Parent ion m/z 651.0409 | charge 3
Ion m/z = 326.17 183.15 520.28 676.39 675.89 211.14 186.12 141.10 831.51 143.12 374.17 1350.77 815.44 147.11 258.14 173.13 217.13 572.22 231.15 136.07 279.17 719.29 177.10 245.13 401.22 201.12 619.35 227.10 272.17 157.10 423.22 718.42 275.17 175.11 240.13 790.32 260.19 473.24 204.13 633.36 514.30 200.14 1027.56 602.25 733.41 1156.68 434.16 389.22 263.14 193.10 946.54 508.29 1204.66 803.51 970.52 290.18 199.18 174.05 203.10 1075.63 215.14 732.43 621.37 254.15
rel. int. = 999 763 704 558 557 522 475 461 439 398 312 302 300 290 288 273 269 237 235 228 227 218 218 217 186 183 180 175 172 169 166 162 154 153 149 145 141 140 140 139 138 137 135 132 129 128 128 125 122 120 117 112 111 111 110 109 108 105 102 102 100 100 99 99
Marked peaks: y1 +K at 147.11, y3 +FE at 423.22, y4 +P at 520.28, y5 +L at 633.36, y6 +V at 732.43, y8 +TH[Carbamidomethyl] at 1027.56, y11 +PLI at 1350.77, y11^2 at 675.89, y2-H2O at 258.14, y11^2 iso1 at 676.39
Ranking:
1) KFPLDPLITH[Carbamidomethyl]VLPFEK: likely, 70%
Measured neutral mass: 1950.101 Da

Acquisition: Proteolysis was carried out with trypsin. For these spectra the fragmentation method was HCD.